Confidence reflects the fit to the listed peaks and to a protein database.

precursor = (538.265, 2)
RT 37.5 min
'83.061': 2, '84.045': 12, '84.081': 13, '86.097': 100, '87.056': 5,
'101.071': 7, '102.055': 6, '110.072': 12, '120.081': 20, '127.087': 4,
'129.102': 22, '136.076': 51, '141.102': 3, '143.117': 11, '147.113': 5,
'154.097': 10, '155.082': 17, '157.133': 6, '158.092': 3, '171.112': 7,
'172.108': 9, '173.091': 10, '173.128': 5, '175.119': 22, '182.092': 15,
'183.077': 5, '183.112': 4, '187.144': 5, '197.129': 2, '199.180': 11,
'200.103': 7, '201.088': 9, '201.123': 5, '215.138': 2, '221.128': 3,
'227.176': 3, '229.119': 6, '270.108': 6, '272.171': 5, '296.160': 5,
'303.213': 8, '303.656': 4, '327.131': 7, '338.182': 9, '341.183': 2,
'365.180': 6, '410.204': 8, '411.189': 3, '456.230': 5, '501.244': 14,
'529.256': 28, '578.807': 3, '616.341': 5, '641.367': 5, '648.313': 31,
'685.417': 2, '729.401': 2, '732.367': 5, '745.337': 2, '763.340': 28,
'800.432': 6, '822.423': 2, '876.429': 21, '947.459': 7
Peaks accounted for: y1 +R at 175.12, y2 +Y at 338.18, y3 +Y at 501.24, y4 +F at 648.31, y5 +D at 763.34, y6 +L at 876.43, y7 +A at 947.46, b2 +QA at 200.10, y1-NH3 at 158.09, b2-H2O at 182.09, b2-NH3 at 183.08, b3-NH3 at 296.16, b4-H2O at 410.20, b4-NH3 at 411.19, a1 at 101.07, a2 at 172.11, precursor-H2O++ at 529.26, int LD-CO at 201.12, int LD at 229.12, int YY at 327.13, Q-NH3 immonium at 84.05, L/I immonium at 86.10, F immonium at 120.08, Y immonium at 136.08
Proposed peptides:
  QALDFYYR (confidence 0.99)
PTMs: none
Formula: C51H70N12O14
Monoisotopic mass: 1074.5134 Da
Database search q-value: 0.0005
Measured neutral mass: 1074.515 Da

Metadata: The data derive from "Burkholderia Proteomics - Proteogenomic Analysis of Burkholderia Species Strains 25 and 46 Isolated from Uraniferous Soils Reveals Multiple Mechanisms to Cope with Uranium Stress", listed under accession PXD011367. Species sampled: Burkholderia sp. H5.7(2011). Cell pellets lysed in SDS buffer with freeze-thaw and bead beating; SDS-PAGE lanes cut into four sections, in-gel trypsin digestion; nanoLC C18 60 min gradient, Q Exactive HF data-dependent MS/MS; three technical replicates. The proteins were cleaved with trypsin.